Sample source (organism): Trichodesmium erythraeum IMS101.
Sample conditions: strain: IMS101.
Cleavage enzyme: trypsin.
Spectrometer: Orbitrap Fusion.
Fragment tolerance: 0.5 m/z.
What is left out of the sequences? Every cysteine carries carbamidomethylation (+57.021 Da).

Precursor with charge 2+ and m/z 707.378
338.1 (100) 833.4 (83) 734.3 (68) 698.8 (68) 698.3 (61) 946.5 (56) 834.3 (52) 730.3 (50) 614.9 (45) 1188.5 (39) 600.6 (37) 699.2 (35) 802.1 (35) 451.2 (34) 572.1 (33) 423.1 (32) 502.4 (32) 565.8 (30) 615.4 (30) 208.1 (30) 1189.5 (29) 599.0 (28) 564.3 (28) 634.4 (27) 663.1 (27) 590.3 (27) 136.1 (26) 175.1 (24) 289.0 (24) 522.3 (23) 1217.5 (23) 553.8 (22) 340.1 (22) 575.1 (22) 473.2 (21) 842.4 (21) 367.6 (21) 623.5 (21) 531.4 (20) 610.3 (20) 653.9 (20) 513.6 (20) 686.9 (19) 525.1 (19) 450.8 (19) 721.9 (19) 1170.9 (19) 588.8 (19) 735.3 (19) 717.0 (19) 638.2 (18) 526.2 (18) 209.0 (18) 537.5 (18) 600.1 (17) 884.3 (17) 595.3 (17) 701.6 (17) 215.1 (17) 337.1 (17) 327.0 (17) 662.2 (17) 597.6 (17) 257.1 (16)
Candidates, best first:
1. QPELLVAHSYTR (99%)
Formula: C63H100N18O19
Monoisotopic mass: 1412.7412 Da
Cleavages seen: 7 of 11
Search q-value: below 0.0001
From protein: heme oxygenase (biliverdin-producing) (Tery_0335, Q119L5)
Location: 116-127
Species: Trichodesmium erythraeum
Neutral mass: 1412.741 Da
Order not fixed by the main ion series: Q1-P2, E3-L4, S9-T11
Peak labels:
m/z 136.1: immonium Y
m/z 175.1: y1
m/z 208.1: b2-H2O
m/z 337.1: b3-H2O
m/z 338.1: b3-NH3
m/z 367.6: y6(2+)
m/z 451.2: b4-NH3
m/z 526.2: y4
m/z 564.3: b5-NH3
m/z 662.2: b6-H2O
m/z 663.1: y5
m/z 698.8: prec-H2O(2+)
m/z 734.3: y6
m/z 735.3: y6 isotope
m/z 833.4: y7
m/z 834.3: y7 isotope
m/z 946.5: y8
m/z 1188.5: y10
m/z 1189.5: y10 isotope